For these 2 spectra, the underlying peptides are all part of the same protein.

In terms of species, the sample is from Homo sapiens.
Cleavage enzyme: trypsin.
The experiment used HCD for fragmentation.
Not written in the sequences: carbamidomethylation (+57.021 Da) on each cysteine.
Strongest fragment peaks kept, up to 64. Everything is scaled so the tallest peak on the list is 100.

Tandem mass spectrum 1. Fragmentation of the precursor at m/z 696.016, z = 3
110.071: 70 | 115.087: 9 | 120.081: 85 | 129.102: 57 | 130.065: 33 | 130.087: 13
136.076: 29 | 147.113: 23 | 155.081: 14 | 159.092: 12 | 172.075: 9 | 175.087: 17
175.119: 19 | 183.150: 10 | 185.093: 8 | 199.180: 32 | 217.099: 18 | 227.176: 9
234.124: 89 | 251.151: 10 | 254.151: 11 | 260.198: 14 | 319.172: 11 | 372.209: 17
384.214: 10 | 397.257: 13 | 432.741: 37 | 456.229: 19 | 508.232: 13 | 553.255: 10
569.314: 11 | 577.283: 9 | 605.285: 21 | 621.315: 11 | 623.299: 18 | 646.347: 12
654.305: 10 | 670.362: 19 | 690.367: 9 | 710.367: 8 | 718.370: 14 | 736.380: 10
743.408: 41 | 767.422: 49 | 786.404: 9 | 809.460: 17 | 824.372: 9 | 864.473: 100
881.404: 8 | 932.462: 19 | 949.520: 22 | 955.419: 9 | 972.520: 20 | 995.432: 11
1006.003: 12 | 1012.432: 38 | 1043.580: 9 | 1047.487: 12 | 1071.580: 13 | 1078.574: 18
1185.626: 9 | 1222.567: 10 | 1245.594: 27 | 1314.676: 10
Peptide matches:
#1 MGNLHTWDGPLPPSWHIK [99%]
Interpreted peaks: y(1) (147.113) | y(2) (260.198) | y(3) (397.257) | y(5) (670.362) | y(6) (767.422) | y(6)++ (384.214) | y(7) (864.473) | y(7)++ (432.741) | b(5) (553.255) | b(6) (654.305) | b(8) (955.419) | b(9) (1012.432) | b(11) (1222.567) | y(1)-H2O (129.102) | y(1)-NH3 (130.087) | internal PSWH (508.232) | internal PPSWH (605.285) | internal PSWHI (621.315) | internal PPSWHI (718.370) | immonium H (110.071) | immonium W (159.092)

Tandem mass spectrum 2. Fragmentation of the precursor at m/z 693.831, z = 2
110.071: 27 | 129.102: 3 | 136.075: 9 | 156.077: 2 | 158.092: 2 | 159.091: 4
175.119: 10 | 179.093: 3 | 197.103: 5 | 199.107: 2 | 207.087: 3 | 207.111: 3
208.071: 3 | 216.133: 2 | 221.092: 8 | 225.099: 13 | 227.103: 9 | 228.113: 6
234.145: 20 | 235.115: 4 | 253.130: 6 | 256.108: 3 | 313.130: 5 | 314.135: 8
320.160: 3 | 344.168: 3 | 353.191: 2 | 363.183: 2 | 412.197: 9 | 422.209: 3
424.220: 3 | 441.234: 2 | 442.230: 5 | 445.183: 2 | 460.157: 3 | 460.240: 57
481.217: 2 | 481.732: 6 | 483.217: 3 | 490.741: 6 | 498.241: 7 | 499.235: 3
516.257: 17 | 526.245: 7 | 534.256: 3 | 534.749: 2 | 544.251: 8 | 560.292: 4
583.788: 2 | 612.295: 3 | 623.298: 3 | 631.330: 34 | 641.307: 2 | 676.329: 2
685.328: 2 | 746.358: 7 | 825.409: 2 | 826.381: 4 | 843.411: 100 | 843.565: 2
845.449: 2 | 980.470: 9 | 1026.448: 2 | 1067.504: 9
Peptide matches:
#1 YGVSHPDAGAAWR [99%]
Interpreted peaks: y(1) (175.119) | y(5) (560.292) | y(6) (631.330) | y(7) (746.358) | y(8) (843.411) | y(8)++ (422.209) | y(9) (980.470) | y(9)++ (490.741) | y(10) (1067.504) | y(10)++ (534.256) | y(11)++ (583.788) | y(12)++ (612.295) | b(2) (221.092) | b(3) (320.160) | b(5) (544.251) | b(6) (641.307) | y(1)-NH3 (158.092) | y(2)-NH3 (344.168) | y(8)-NH3 (826.381) | y(9)-H2O++ (481.732) | b(5)-H2O (526.245) | b(6)-H2O (623.298) | a(5) (516.257) | internal SH-CO (197.103) | internal SH-H2O (207.087) | internal SH (225.099) | internal PDAGAA (483.217) | immonium H (110.071) | immonium Y (136.075) | immonium W (159.091)

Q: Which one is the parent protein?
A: Alpha-N-acetylglucosaminidase (NAGLU, P54802).

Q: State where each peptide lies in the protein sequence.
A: MGNLHTWDGPLPPSWHIK (204-221), YGVSHPDAGAAWR (483-495).

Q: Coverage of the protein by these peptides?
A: The peptides include 31 of the 743 residues of the protein (4%).